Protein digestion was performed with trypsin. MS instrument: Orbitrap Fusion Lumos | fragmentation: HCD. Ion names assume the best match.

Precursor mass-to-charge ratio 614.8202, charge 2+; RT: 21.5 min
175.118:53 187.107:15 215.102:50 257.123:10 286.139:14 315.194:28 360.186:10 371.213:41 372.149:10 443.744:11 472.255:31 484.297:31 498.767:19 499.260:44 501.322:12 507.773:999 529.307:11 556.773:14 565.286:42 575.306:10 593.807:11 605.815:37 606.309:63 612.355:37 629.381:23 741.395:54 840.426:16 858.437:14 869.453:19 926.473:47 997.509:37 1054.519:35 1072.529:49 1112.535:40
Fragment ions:
175.118 y1
501.322 y4
629.381 y5
315.194 y5^2
443.744 y7^2
472.255 y8^2
507.773 y9^2
565.286 y10^2
215.102 b2
286.139 b3
1054.519 b10
371.213 y3-NH3
484.297 y4-NH3
612.355 y5-NH3
741.395 y6-NH3
869.453 y7-NH3
926.473 y8-NH3
997.509 y9-NH3
498.767 y9-H2O^2
499.260 y9-NH3^2
1112.535 y10-NH3
556.773 y10-NH3^2
187.107 a2
605.815 p-H2O^2
606.309 p-NH3^2
257.123 AGQ internal
372.149 DAGQ internal
First choice: VDAGQEQLGRR - confident
Modified residues: none
Share of listed intensity explained: 94%
Backbone bonds with an ion: 7 of 10
Stretches of unproven order: Q5-E6, L8-R10